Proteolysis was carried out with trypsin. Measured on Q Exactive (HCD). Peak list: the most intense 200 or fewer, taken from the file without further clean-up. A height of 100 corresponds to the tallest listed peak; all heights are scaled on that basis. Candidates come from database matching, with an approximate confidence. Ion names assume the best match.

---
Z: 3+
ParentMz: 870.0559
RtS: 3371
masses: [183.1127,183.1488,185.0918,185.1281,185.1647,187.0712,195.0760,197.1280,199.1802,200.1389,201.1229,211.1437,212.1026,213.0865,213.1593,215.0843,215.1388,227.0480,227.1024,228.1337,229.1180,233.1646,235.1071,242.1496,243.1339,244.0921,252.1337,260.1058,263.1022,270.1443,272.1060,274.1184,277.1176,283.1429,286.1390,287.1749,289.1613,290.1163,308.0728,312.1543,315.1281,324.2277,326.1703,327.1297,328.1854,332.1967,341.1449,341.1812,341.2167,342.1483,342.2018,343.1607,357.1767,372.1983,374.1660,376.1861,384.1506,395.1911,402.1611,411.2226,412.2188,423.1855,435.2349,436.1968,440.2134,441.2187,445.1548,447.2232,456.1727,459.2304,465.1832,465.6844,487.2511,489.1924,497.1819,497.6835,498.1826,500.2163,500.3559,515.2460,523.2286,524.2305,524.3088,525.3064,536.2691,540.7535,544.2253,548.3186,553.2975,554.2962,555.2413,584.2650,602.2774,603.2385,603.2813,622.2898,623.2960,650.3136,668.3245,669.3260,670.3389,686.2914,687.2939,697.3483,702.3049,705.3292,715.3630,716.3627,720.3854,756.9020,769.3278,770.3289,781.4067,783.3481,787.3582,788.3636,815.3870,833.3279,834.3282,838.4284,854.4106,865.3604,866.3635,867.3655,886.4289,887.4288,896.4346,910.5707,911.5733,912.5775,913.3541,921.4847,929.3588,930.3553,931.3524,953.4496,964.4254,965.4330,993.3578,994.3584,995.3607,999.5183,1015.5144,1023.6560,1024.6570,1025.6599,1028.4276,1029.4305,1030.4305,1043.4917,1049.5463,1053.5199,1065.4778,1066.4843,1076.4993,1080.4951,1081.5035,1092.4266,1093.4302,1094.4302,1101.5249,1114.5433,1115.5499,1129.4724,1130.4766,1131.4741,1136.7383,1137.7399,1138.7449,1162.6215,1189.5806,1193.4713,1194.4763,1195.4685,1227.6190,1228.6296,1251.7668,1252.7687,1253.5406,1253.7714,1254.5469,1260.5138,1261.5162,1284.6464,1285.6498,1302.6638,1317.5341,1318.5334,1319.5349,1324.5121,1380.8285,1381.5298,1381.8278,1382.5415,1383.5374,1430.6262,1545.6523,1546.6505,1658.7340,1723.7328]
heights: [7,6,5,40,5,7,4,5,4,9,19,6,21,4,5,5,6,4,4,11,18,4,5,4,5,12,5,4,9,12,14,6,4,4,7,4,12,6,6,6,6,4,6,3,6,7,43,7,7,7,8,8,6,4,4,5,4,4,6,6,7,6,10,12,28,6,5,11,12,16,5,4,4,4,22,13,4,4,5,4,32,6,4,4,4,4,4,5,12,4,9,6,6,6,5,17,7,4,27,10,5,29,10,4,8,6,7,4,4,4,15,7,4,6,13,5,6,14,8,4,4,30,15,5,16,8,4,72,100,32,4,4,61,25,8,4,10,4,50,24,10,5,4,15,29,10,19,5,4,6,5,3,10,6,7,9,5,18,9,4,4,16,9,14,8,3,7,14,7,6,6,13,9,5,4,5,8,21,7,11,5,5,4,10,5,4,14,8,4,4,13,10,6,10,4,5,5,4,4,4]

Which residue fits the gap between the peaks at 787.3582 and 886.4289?
The residue matching the gap of 99.0707 is valine (V), residue mass 99.0684.

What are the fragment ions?
b2+: 185.1281
int GMT-H2O: 272.1060
int DLG: 286.1390
y2+: 289.1613
int GMT: 290.1163
int DPN: 327.1297
int VLD: 328.1854
b3+: 332.1967
int PNE: 341.1449
int PNE M+1: 342.1483
int EVL: 342.2018
int NEV: 343.1607
y3-CH4SO+: 372.1983
int IFD: 376.1861
y3+: 436.1968
int PNEV: 440.2134
int PNEV M+1: 441.2187
b4+: 447.2232
int DPNE: 456.1727
y4-CH4SO+: 459.2304
y7-CH4SO++: 465.1832
y7-CH4SO++ M+1: 465.6844
y7++: 497.1819
y7++ M+1: 497.6835
y7++ M+2: 498.1826
y4+: 523.2286
y4+ M+1: 524.2305
int PNEVL: 553.2975
int PNEVL M+1: 554.2962
y5-CH4SO+: 622.2898
y5-CH4SO+ M+1: 623.2960
int PNEVLD: 668.3245
int PNEVLD M+1: 669.3260
y5+: 686.2914
y5+ M+1: 687.2939
y6-CH4SO+: 769.3278
y6-CH4SO+ M+1: 770.3289
b7+: 787.3582
b7+ M+1: 788.3636
y6+: 833.3279
y6+ M+1: 834.3282
b8+: 886.4289
b8+ M+1: 887.4288
y7-CH4SO+: 929.3588
y7-CH4SO+ M+1: 930.3553
y7-CH4SO+ M+2: 931.3524
y7+: 993.3578
y7+ M+1: 994.3584
y7+ M+2: 995.3607
b9+: 999.5183
y8-CH4SO+: 1028.4276
y8-CH4SO+ M+1: 1029.4305
y8-CH4SO+ M+2: 1030.4305
y8+: 1092.4266
y8+ M+1: 1093.4302
y8+ M+2: 1094.4302
b10+: 1114.5433
b10+ M+1: 1115.5499
y9-CH4SO+: 1129.4724
y9-CH4SO+ M+1: 1130.4766
y9-CH4SO+ M+2: 1131.4741
y9+: 1193.4713
y9+ M+1: 1194.4763
b11+: 1227.6190
b11+ M+1: 1228.6296
y10-CH4SO+: 1260.5138
y10-CH4SO+ M+1: 1261.5162
b12+: 1284.6464
b12+ M+1: 1285.6498
y11-CH4SO+: 1317.5341
y11-CH4SO+ M+1: 1318.5334
y11-CH4SO+ M+2: 1319.5349
y10+: 1324.5121
y11+: 1381.5298
y11+ M+1: 1382.5415
y11+ M+2: 1383.5374
y12-CH4SO+: 1430.6262
y13-CH4SO+: 1545.6523
y13-CH4SO+ M+1: 1546.6505
y14-CH4SO+: 1658.7340

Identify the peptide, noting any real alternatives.
AIFDPNEVLDLGMTVC[Carbamidomethyl]M[Oxidation]YSM[Oxidation]NR
Confidence: firm, 99%

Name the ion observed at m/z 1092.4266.
m/z 1092.4266 is y8+: the last 8 residues (VCMYSMNR), charge 1+.

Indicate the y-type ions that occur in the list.
y2, y3, y4, y5, y6, y7, y8, y9, y10 and y11.